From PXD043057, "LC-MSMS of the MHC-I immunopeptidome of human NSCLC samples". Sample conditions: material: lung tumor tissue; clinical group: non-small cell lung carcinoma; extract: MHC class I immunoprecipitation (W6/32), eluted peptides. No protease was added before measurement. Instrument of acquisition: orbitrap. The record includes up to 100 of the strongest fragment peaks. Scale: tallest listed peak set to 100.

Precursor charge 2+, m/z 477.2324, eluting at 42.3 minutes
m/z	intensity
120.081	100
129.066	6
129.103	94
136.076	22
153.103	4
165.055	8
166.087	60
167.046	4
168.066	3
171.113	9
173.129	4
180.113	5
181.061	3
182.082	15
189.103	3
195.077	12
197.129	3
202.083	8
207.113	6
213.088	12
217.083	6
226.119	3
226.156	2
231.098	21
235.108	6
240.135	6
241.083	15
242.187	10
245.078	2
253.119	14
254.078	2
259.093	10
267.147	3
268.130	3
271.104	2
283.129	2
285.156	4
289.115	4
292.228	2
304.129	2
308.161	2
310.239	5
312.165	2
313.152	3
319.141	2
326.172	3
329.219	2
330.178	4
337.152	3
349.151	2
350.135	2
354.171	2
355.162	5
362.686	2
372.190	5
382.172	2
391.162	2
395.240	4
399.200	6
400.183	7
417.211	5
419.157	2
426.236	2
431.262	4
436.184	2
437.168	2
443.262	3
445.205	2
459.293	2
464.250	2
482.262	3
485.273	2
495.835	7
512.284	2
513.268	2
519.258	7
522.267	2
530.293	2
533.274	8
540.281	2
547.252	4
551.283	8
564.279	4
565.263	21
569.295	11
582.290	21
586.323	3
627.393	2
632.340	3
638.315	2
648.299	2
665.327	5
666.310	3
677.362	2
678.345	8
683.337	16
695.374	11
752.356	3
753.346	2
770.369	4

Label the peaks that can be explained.
166.087 [y1], 253.119 [y2], 582.290 [y5], 695.374 [y6], 259.093 [b2], 235.108 [y2-H2O], 349.151 [y3-H2O], 350.135 [y3-NH3], 436.184 [y4-H2O], 437.168 [y4-NH3], 564.279 [y5-H2O], 565.263 [y5-NH3], 677.362 [y6-H2O], 678.345 [y6-NH3], 241.083 [b2-H2O], 354.171 [b3-H2O], 482.262 [b4-H2O], 569.295 [b5-H2O], 683.337 [b6-H2O], 770.369 [b7-H2O], 231.098 [a2], 202.083 [internal SN], 242.187 [internal IK], 271.104 [internal SNS-H2O], 289.115 [internal SNS], 312.165 [internal KSN-H2O], 329.219 [internal IKS], 330.178 [internal KSN], 417.211 [internal KSNS], 443.262 [internal IKSN], 120.081 [immonium F]

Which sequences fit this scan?
* EEIKSNSF, probability 99%

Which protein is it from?
Serine/threonine-protein kinase 38 (STK38, Q15208), residues 374 to 381.

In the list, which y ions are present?
y1, y2, y5 and y6.